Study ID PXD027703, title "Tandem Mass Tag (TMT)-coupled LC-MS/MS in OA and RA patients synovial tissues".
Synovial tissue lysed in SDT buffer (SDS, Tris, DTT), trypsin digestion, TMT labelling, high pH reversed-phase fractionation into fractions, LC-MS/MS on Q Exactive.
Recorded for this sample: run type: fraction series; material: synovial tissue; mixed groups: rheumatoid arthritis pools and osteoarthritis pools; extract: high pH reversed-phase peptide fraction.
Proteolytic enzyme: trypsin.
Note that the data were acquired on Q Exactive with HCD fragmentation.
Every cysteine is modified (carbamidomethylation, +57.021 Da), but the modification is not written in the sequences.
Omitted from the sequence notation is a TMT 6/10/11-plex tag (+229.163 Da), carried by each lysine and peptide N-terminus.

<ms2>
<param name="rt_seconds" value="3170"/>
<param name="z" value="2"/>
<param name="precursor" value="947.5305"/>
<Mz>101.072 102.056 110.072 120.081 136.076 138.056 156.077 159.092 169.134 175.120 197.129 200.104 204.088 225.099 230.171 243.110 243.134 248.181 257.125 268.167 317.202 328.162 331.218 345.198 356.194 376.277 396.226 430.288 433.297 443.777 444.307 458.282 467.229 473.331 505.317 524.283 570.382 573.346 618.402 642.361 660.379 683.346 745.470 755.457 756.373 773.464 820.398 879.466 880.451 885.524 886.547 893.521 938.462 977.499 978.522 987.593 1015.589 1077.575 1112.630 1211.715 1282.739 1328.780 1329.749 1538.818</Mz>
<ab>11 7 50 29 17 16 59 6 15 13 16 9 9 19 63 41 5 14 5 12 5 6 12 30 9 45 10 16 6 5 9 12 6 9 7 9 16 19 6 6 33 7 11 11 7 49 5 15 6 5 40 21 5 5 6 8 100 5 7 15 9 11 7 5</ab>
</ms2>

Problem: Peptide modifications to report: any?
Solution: Modifications to report: none.

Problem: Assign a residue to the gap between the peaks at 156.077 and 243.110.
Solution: Gap 87.033: serine (S), residue mass 87.032.

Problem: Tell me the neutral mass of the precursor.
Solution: Using (m/z − 1.00728) × 2, the mass is 1893.046 Da.

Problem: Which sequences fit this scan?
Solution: TIESILEPVAQQISH (secure, 99%)

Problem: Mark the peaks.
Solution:
immonium Q: 101.072
immonium E: 102.056
immonium H: 110.072
y1: 156.077
int PV-CO: 169.134
int PV: 197.129
int AQ: 200.104
y2-H2O: 225.099
tag ion: 230.171
y2: 243.110
int IE: 243.134
int QQ: 257.125
int PVA: 268.167
int AQQ: 328.162
b1: 331.218
y3: 356.194
int PVAQ: 396.226
b2: 444.307
y4-NH3: 467.229
int PVAQQ: 524.283
b3: 573.346
b4-H2O: 642.361
b4: 660.379
y6: 683.346
a5: 745.470
b5-H2O: 755.457
b5: 773.464
y8: 879.466
b6: 886.547
a7: 987.593
b7: 1015.589
b9: 1211.715
b10: 1282.739

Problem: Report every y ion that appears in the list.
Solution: y1, y2, y3, y6 and y8.

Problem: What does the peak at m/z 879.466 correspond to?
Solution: For m/z 879.466, the assignment is y8: the last 8 residues (PVAQQISH), charge 1+.

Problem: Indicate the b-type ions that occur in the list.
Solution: b1, b2, b3, b4, b5, b6, b7, b9 and b10.

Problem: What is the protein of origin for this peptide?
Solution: Vinculin (VCL, P18206), residues 8 to 22.